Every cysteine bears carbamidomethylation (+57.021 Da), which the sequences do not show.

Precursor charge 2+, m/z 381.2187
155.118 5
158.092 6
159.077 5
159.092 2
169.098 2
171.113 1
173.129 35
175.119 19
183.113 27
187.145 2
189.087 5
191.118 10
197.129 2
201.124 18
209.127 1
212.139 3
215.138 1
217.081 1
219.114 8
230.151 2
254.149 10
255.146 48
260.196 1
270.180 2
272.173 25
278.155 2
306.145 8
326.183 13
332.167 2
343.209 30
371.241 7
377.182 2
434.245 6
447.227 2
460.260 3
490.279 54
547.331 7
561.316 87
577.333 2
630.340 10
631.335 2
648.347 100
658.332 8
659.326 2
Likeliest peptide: LSAFAPR (0.99)
Mods: none | Monoisotopic mass: 760.4232 Da | Share of listed intensity explained: 88% | Order taken from the database: none
Peak assignments: y1-NH3 at 158.09; int(SA) at 159.08; int(AP) at 169.10; a2 at 173.13; y1 at 175.12; b2-H2O at 183.11; int(AF-CO) at 191.12; b2 at 201.12; int(AF) at 219.11; b3-H2O at 254.15; y2-NH3 at 255.15; y2 at 272.17; int(SAF) at 306.15; y3-NH3 at 326.18; y3 at 343.21; int(SAFA) at 377.18; y4 at 490.28; y5 at 561.32; y6-H2O at 630.34; y6 at 648.35

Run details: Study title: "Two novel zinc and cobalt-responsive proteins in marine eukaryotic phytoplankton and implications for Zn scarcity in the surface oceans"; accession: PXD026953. Recorded for this sample: organism: Thalassiosira pseudonana; strain: CCMP1335; material: whole cells; treatment: cobalt added (no zinc); time: log phase; medium: EDTA-buffered trace metal seawater medium. Cleavage enzyme: trypsin. Instrument of acquisition: Q Exactive.